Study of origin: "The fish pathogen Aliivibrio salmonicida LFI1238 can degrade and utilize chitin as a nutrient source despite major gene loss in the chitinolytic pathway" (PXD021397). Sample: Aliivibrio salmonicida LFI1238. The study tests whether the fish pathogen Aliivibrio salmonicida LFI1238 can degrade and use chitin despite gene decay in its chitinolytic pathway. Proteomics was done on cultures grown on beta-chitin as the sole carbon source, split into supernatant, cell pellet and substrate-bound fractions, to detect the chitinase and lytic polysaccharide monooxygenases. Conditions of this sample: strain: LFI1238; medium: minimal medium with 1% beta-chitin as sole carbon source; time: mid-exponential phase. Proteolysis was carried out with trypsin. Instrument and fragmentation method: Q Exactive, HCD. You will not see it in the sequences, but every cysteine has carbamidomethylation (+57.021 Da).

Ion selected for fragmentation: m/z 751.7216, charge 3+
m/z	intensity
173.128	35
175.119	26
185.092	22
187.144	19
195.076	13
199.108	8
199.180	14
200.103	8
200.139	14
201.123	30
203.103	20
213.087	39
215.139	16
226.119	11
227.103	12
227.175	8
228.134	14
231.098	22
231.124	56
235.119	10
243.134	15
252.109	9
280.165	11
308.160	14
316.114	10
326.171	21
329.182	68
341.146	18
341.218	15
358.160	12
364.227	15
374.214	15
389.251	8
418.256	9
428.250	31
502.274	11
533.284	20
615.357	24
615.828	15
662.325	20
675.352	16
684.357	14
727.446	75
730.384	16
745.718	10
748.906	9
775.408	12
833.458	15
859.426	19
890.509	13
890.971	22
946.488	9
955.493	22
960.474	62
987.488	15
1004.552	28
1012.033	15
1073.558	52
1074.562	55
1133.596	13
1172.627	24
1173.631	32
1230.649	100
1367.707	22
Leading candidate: ETLEDAVKHPENYPQLTIR (firm, 99%)
Formula: C99H157N27O33; Calculated monoisotopic mass: 2252.1437 Da; Share of listed intensity explained: 40%; Bond coverage: 12 of 18; From protein: Formate acetyltransferase (pflB, B6EH58); Observed mass: 2252.143 Da; Order not shown by the fragments: E1-T2, A6-K8, P14-L16, T17-I18
Explained peaks:
173.128	35	unknown
175.119	26	y1
185.092	22	unknown
187.144	19	unknown
195.076	13	unknown
199.108	8	unknown
199.180	14	unknown
200.103	8	unknown
200.139	14	unknown
201.123	30	unknown
203.103	20	a2
213.087	39	b2-H2O
215.139	16	unknown
226.119	11	unknown
227.103	12	unknown
227.175	8	unknown
228.134	14	unknown
231.098	22	b2
231.124	56	unknown
235.119	10	unknown
243.134	15	unknown
252.109	9	unknown
280.165	11	unknown
308.160	14	unknown
316.114	10	int(EDA)
326.171	21	b3-H2O
329.182	68	unknown
341.146	18	int(PEN)
341.218	15	unknown
358.160	12	int(LED)
364.227	15	y6 2+
374.214	15	unknown
389.251	8	y3
418.256	9	unknown
428.250	31	unknown
502.274	11	unknown
533.284	20	unknown
615.357	24	unknown
615.828	15	y10 2+
662.325	20	unknown
675.352	16	y11-H2O 2+
684.357	14	y11 2+
727.446	75	y6
730.384	16	unknown
745.718	10	precursor-H2O 3+
748.906	9	unknown
775.408	12	unknown
833.458	15	y14 2+
859.426	19	unknown
890.509	13	y7
890.971	22	y15 2+
946.488	9	y16-H2O 2+
955.493	22	y16 2+
960.474	62	unknown
987.488	15	unknown
1004.552	28	y8
1012.033	15	y17 2+
1073.558	52	unknown
1074.562	55	unknown
1133.596	13	y9
1172.627	24	unknown
1173.631	32	unknown
1230.649	100	y10
1367.707	22	y11
Apparently also in the isolation window: SLQVITEDLQAQR [z=2] - b2 201.123, b3 329.182, y3 374.214, b4 428.250, y4 502.274, y5 615.357, y6 730.384, y7 859.426, y8 960.474, y9 1073.558, y10 1172.627